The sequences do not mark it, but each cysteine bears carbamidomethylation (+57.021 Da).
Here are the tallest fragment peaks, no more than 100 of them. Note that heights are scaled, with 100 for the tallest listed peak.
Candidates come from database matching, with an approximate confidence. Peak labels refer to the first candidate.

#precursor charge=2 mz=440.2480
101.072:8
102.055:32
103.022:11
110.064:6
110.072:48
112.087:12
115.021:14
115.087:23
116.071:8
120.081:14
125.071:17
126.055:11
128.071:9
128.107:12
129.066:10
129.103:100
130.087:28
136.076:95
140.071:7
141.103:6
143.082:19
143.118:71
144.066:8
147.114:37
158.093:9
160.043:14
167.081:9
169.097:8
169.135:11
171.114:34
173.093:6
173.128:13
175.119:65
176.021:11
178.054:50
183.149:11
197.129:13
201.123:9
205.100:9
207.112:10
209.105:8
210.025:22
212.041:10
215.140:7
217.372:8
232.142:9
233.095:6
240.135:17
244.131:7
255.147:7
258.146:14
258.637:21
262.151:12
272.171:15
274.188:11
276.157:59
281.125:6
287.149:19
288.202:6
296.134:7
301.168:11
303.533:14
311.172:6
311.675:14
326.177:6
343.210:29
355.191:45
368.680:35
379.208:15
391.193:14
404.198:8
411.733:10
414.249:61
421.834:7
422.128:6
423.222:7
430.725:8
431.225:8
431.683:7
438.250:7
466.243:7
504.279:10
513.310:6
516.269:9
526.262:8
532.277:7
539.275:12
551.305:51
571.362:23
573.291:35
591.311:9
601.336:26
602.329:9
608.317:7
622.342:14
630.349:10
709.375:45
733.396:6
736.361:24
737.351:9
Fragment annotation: 175.119 -> y1+ +R, 272.171 -> y2+ +P, 343.210 -> y3+ +A, 414.249 -> y4+ +A, 551.305 -> y5+ +H, 276.157 -> y5++, 622.342 -> y6+ +A, 311.675 -> y6++, 709.375 -> y7+ +S, 355.191 -> y7++, 411.733 -> y8++ +L, 171.114 -> b2+ +GL, 258.146 -> b3+ +S, 466.243 -> b5+ +AH, 608.317 -> b7+ +AA, 158.093 -> y1-NH3+, 255.147 -> y2-NH3+, 240.135 -> b3-H2O+, 311.172 -> b4-H2O+, 143.118 -> a2+, 438.250 -> a5+, 296.134 -> int SAH, 110.072 -> H immonium, 112.087 -> R-NH3 immonium
Candidate peptides:
#1 GLSAHAAPR (very strong)
Mods: none; Elemental formula: C37H62N14O11; Calculated mass: 878.4722 Da; Explained intensity: 36%; Bond coverage: 8 of 8; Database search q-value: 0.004; Protein: acetate--CoA ligase (acsA, A0ABT6TID4); Measured neutral mass: 878.481 Da; Termini: one end was not made by the enzyme; Order not shown by the fragments: none

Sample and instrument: Organism of origin: Cohnella sp. Conditions of this sample: strain: 56 VKM B-36720; genome: JAZDQE000000000; material: culture supernatant (secretome); extract: in-gel tryptic digest. Protein cleavage by trypsin. MS2 spectra: HCD, acquired on Q Exactive HF.